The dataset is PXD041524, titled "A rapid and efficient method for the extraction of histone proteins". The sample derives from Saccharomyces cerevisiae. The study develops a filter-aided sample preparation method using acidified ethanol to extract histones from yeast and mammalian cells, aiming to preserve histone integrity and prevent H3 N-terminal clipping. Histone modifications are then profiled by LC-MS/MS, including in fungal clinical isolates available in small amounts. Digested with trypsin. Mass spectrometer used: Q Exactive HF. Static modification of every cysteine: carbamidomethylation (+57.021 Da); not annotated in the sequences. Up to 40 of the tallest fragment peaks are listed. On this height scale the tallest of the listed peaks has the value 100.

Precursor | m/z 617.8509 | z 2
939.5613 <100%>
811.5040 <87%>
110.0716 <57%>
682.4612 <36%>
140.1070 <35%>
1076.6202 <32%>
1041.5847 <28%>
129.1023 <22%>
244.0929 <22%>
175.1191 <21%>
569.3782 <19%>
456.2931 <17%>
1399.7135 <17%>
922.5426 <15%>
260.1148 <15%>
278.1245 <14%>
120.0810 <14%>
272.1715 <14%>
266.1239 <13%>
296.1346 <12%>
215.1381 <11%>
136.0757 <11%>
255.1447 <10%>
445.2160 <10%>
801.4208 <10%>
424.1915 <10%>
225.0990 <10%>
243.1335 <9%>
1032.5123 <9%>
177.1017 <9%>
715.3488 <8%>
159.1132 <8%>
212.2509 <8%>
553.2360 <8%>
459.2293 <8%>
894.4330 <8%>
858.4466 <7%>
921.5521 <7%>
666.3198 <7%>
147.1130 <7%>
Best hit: ASHQELIK[Propionyl]PR, 0.90
Modifications: propionylation on K8
Chemical formula: C54H91N17O16
Theoretical neutral mass: 1233.6830 Da
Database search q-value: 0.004
Organism: Saccharomyces cerevisiae
Measured neutral mass: 1233.687 Da
Identified fragments:
110.07: immonium H
175.12: y(1)
215.14: EL-CO internal
225.10: SH internal
243.13: EL internal
255.14: y(2)-NH3
266.12: HQ internal
272.17: y(2)
278.12: b(3)-H2O
296.13: b(3)
424.19: b(4)
456.29: y(3)
553.24: b(5)
569.38: y(4)
666.32: b(6)
682.46: y(5)
811.50: y(6)
921.55: y(7)-H2O
922.54: y(7)-NH3
939.56: y(7)
1076.62: y(8)